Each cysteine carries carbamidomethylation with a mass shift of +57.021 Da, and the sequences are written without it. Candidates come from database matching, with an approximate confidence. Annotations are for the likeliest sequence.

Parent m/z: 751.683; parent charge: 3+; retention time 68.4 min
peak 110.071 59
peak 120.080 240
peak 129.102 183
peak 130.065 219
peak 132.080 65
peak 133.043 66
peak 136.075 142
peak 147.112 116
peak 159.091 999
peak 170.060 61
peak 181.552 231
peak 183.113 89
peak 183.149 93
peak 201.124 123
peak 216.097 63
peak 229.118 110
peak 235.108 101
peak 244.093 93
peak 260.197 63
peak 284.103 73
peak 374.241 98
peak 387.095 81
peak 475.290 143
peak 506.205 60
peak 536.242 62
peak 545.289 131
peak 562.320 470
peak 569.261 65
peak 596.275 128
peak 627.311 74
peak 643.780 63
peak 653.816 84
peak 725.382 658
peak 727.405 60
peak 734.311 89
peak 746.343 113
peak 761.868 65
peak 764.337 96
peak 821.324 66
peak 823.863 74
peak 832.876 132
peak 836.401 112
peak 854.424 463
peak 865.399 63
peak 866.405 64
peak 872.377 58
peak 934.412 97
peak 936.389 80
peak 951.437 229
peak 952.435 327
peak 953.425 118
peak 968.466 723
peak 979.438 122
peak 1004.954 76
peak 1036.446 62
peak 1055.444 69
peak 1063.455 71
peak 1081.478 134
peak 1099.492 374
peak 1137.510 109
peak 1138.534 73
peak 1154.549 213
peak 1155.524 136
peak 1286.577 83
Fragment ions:
- y(1) +K, 147.112
- y(2) +I, 260.197
- y(3) +N, 374.241
- y(4) +T, 475.290
- y(5) +S, 562.320
- y(6) +Y, 725.382
- y(7) +E, 854.424
- y(8) +N, 968.466
- y(9) +W, 1154.549
- b(2) +ID, 229.118
- b(6), 764.337
- b(7) +T, 865.399
- b(8) +S, 952.435
- b(9) +F, 1099.492
- y(1)-H2O, 129.102
- y(5)-NH3, 545.289
- y(8)-NH3, 951.437
- y(9)-NH3, 1137.510
- y(9)-NH3++, 569.261
- b(6)-H2O, 746.343
- b(8)-H2O, 934.412
- b(9)-H2O, 1081.478
- a(2), 201.124
- TN internal, 216.097
- SF internal, 235.108
- NE internal, 244.093
- F immonium, 120.080
- Y immonium, 136.075
- W immonium, 159.091
- b(7) iso1, 866.405
Best candidate: IDDEKYTSFWNEYSTNIK
Probability correct: 0.99
Mods: none
Chemical formula: C102H145N23O35
Matched intensity: 69%
Backbone bonds with an ion: 13 of 17
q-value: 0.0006
Taxon: Lepeophtheirus salmonis
Precursor neutral mass: 2252.027 Da

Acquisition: Organism(s): Lepeophtheirus salmonis. Experimental condition: material: cement (egg string material); time: adult female; extract: SDS-PAGE gel band at 100 kDa. Proteins were proteolysed with trypsin. Mass spectrometer Orbitrap Eclipse, fragmentation HCD.